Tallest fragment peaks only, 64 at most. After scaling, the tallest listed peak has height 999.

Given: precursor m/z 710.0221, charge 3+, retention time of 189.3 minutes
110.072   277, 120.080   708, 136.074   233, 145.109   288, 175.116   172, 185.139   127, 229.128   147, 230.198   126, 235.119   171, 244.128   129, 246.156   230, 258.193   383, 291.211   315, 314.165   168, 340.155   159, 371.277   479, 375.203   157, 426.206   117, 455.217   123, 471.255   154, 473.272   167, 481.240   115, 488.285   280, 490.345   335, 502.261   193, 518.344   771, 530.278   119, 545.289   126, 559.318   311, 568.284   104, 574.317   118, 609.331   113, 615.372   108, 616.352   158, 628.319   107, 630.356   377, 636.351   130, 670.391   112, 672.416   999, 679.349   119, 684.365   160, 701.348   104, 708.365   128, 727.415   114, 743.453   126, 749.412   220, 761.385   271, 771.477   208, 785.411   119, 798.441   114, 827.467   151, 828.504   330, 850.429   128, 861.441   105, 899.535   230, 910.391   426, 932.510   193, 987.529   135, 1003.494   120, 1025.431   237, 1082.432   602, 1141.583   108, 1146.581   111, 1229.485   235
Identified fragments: {"175.116": "y1 +R", "246.156": "y2 +A", "375.203": "y3 +E", "488.285": "y4 +L", "559.318": "y5 +A", "630.356": "y6 +A", "761.385": "y7 +M", "910.391": "y8 +C(+45.99)", "1025.431": "y9 +D", "1082.432": "y10 +G", "258.193": "b1 +(+144.10)-I", "371.277": "b2 +I", "518.344": "b3 +F", "672.416": "b5 +PG", "771.477": "b6 +V", "828.504": "b7 +G", "899.535": "b8 +A", "229.128": "y2-NH3", "471.255": "y4-NH3", "230.198": "a1", "490.345": "a3", "120.080": "imm. F", "145.109": "whole tag"}
Candidates, best first:
1) (+144.10)-IIFPGVGAFGDC(+45.99)MAALEAR	secure
Intensity explained: 58%
Bond coverage: 17 of 18
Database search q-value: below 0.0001
Protein: Imidazole glycerol phosphate synthase subunit HisH (hisH, A0A2W1KP08)
Residues: 47-65
Species: Acidithiobacillus ferrooxidans
Observed mass: 2127.044 Da
Residues the ladder does not order: P4-G5

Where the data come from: Organism: Acidithiobacillus ferrooxidans ATCC 53993. The sample: strain: ATCC 53993; material: cells; itraq mix: control (114), adapted to 100 mM CdSO4 (115), 60 min shock in 75 mM CdSO4 (116). Protease for the digest: trypsin. Measured on TripleTOF 5600.